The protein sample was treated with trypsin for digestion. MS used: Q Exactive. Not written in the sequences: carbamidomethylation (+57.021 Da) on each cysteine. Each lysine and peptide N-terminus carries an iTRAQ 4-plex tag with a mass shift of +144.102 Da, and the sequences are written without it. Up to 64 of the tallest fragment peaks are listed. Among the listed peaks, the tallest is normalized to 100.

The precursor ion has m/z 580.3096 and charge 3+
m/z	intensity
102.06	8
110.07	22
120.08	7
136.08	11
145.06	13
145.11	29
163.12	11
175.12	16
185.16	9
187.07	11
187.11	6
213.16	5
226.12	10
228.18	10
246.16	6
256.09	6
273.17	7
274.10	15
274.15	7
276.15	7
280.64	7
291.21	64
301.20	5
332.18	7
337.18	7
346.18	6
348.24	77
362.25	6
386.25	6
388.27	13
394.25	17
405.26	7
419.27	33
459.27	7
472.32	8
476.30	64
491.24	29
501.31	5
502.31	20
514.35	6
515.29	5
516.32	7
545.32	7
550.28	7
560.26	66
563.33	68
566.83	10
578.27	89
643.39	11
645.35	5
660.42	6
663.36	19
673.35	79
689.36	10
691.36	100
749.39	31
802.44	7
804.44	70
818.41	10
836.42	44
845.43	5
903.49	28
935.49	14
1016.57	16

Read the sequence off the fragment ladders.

The 3+ precursor ion, m/z 580.3096, has neutral mass 1737.907 Da.

With water plus a proton (19.018) as the starting point, the y ladder from the C-terminus reads:
y1 291.21: +272.19 = K(+144.10)
y2 348.24: +57.03 = G
y3 419.27: +71.03 = A
y4 476.30: +57.03 = G
y5 563.33: +87.03 = S
y? 749.39: +186.06 = possibly W, or A + D, or E + G
y? 836.42: +87.03 = S
y? 935.49: +99.07 = V
Difference between MH+ and the last y ion: 803.42 = an unassigned stretch

The b ions, taken from the N-terminus, build up from a proton (1.007):
b1 276.15: +275.14 = M with the terminal +144.10
b3 491.24: +215.09 = possibly N + T, or Q + S
b4 578.27: +87.03 = S
b5 691.36: +113.09 = L/I
b6 804.44: +113.08 = L/I

Reading, N- to C-terminus: M<gap 215.09>SLLVS<gap 186.06>SGAGK (unresolved stretches are given as masses). Any L could be I.

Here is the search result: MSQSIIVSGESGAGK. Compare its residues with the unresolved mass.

The gap of 215.09 is SQ, calculated 215.091.
The gap of 186.06 is GE, calculated 186.064.
The peptide's calculated mass is 1737.917 Da.

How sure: firm
Fragment assignments: 102.06 (E immonium) | 145.06 (internal SG) | 145.11 (tag ion) | 185.16 (internal IV-CO) | 187.07 (internal GE) | 187.11 (internal VS) | 213.16 (internal IV) | 256.09 (internal SGE-H2O) | 274.10 (internal SGE) | 276.15 (b1+) | 291.21 (y1+) | 348.24 (y2+) | 419.27 (y3+) | 459.27 (y4-NH3+) | 476.30 (y4+) | 491.24 (b3+) | 545.32 (y5-H2O+) | 550.28 (a4+) | 560.26 (b4-H2O+) | 563.33 (y5+) | 578.27 (b4+) | 663.36 (a5+) | 673.35 (b5-H2O+) | 691.36 (b5+) | 749.39 (y7+) | 804.44 (b6+) | 818.41 (y8-H2O+) | 836.42 (y8+) | 935.49 (y9+)